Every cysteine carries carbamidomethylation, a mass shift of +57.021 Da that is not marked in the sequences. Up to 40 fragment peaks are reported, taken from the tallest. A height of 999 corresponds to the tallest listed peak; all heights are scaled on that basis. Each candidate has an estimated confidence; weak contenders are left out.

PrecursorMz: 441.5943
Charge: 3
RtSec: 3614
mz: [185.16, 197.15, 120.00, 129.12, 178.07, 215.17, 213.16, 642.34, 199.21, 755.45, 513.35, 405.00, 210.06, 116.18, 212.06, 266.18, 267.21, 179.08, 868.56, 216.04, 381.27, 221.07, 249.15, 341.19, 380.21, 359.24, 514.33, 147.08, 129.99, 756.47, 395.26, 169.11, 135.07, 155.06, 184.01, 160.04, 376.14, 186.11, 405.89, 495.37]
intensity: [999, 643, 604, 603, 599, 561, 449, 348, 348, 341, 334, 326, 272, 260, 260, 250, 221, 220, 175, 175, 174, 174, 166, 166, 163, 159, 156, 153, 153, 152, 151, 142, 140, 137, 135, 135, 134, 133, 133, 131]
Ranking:
1. EILVLLEHQTK - 99%
PTMs: none
Monoisotopic mass: 1321.7606 Da
Intensity explained: 31%
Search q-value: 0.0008
Observed mass: 1321.761 Da
Residues whose order the peaks leave open: E1-V4, Q9-T10
Annotation:
y1-H2O: 129.12
a2 or y5(3+): 215.17
y5: 642.34
y6: 755.45
y4: 513.35
y7: 868.56
b6(2+): 341.19
y3-NH3: 359.24
y4 13C: 514.33
y1: 147.08
y6 13C: 756.47
y3: 376.14
y4-H2O: 495.37

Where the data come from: Digestion was done with trypsin. For these spectra the fragmentation method was HCD. The fragment scans are low resolution (about ±0.5 m/z).